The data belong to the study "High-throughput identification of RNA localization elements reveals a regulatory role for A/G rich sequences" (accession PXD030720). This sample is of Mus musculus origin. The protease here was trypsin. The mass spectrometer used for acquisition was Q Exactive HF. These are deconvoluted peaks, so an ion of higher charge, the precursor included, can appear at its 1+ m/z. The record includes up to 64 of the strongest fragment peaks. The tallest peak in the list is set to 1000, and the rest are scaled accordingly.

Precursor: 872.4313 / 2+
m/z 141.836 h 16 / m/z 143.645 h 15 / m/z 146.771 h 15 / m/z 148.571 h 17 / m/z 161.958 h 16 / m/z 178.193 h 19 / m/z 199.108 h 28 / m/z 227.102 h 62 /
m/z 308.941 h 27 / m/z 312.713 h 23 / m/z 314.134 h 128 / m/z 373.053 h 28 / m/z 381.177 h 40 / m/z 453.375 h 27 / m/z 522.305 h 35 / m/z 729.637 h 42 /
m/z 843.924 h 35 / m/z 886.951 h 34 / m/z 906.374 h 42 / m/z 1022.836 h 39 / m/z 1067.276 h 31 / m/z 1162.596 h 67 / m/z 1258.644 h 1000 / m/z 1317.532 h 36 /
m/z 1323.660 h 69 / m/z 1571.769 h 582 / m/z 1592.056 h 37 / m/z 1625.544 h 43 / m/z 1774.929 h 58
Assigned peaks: 1258.644 (y11), 1571.769 (y14), 314.134 (PES internal), 227.102 (PE internal), 381.177 (b4-H2O), 522.305 (y4), 199.108 (TP internal)
Assignment: ATPESPPADLQDFLSR
ID confidence: uncertain
Precursor neutral mass: 1742.848 Da